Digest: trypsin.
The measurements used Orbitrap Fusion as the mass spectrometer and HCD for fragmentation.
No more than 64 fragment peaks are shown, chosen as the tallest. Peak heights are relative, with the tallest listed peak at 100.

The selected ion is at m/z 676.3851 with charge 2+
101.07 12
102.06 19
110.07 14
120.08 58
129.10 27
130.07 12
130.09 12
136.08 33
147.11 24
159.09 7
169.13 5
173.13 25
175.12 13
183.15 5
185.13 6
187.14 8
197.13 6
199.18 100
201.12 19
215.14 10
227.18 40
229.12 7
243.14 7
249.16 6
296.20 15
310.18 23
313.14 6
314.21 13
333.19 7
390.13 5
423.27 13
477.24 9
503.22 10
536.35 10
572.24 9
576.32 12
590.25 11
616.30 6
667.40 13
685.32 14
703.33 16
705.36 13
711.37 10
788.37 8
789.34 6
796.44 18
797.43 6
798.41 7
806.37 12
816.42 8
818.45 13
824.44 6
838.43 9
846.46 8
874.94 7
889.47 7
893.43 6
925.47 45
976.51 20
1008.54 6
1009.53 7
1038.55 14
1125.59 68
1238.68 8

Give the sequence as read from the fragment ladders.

Precursor m/z 676.3851, charge 2+, neutral mass 1350.756 Da.

y-ion series, C-terminus onward, starting at 19.018 (water plus a proton):
y1 147.11: +128.09 = K
y2 310.18: +163.07 = Y
y3 423.27: +113.09 = L/I
y4 536.35: +113.08 = L/I
y6 796.44: +260.09 = a gap (could be E + M, in either order)
y7 925.47: +129.03 = E
y8 1038.55: +113.08 = L/I
y9 1125.59: +87.04 = S
y10 1238.68: +113.09 = L/I
Delta mass, final y ion to intact peptide (MH+): 113.08 = L/I

b fragments, read from the N-terminus, starting with one proton (1.007):
b2 227.18: +226.17 = a gap consistent with L/I + L/I
b3 314.21: +87.03 = S
b(n) 816.42: +502.21 = a gap that this step does not resolve

Reading, N- to C-terminus: LLSLE{260.09}LLYK (unresolved stretches are given as masses). Mass does not tell L from I, so L stands for either.

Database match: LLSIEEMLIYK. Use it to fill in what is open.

EM accounts for the 260.09 gap (calc. 260.083).
Its calculated mass is 1350.747 Da, and the precursor gives 1350.756.

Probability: 0.99
Explained peaks: y1 = 147.11 | y2 = 310.18 | y3 = 423.27 | y4 = 536.35 | y6 = 796.44 | y7 = 925.47 | y8 = 1038.55 | y9 = 1125.59 | y10 = 1238.68 | b2 = 227.18 | b3 = 314.21 | b7 = 816.42 | y1-H2O = 129.10 | y1-NH3 = 130.09 | b3-H2O = 296.20 | b7-H2O = 798.41 | a2 = 199.18 | LS-CO internal = 173.13 | LS internal = 201.12 | IE-CO internal = 215.14 | IE internal = 243.14 | EEM internal = 390.13 | IEEM internal = 503.22 | immonium E = 102.06 | immonium Y = 136.08